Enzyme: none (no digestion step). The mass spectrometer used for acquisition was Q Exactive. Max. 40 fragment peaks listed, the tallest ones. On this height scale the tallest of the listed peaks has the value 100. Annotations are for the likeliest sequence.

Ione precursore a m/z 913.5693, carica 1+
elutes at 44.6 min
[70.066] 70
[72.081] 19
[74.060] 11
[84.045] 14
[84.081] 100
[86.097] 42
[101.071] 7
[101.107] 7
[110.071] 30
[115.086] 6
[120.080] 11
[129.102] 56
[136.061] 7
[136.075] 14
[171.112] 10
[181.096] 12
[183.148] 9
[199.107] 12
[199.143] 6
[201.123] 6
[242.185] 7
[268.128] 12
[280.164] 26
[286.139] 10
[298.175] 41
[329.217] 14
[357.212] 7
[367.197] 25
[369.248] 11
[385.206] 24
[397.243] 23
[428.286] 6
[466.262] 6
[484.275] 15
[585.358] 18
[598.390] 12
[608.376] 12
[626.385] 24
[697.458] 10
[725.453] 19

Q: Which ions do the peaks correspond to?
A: 70.07 -> imm P, 72.08 -> imm V, 74.06 -> imm T, 84.08 -> imm K-NH3, 86.10 -> imm L/I, 101.11 -> a1, 171.11 -> y2-H2O, 242.19 -> b2, 268.13 -> int SPT-H2O, 280.16 -> int LSP-H2O, 286.14 -> int SPT, 298.18 -> int LSP, 329.22 -> b3, 357.21 -> int TVVG, 369.25 -> y4-H2O, 385.21 -> int SPTV, 397.24 -> int PTVV, 585.36 -> y6, 598.39 -> a6, 608.38 -> b6-H2O, 626.39 -> b6, 697.46 -> a7, 725.45 -> b7

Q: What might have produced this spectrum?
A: KLSPTVVGL
Match probability: 95%